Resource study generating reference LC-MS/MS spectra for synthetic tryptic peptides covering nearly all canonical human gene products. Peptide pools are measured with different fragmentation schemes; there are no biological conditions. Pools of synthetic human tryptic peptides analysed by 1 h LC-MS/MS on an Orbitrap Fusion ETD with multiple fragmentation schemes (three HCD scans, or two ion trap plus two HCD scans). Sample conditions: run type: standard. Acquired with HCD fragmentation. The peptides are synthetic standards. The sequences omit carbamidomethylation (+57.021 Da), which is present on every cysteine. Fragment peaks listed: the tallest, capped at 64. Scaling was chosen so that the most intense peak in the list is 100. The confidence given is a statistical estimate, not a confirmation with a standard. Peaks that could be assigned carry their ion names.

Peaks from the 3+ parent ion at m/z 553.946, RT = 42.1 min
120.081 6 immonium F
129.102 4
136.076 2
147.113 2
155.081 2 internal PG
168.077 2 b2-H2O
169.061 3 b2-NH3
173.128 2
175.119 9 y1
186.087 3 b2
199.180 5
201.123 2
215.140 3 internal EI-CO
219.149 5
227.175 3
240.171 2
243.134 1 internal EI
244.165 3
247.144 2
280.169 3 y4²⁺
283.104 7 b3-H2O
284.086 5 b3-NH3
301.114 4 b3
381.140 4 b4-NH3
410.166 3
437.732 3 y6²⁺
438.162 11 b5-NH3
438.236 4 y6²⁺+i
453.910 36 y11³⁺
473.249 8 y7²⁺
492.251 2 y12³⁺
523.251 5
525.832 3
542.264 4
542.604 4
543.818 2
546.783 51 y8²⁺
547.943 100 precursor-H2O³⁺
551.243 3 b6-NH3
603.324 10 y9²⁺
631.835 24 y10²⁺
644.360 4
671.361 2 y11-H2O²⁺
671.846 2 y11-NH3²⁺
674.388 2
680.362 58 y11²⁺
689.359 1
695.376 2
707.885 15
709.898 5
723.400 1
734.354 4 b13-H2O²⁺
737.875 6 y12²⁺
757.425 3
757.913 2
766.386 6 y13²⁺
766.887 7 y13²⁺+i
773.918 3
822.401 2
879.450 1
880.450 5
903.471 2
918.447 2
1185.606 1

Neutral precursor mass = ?
From (m/z − 1.00728) × 3 we get 1658.816 Da.

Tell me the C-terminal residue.
It is arginine (R).

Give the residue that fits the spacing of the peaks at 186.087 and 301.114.
Gap of 115.027 observed, consistent with residue mass 115.027 for aspartate (D).

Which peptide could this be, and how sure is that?
* QGDPGIFAWEIRDR: 0.99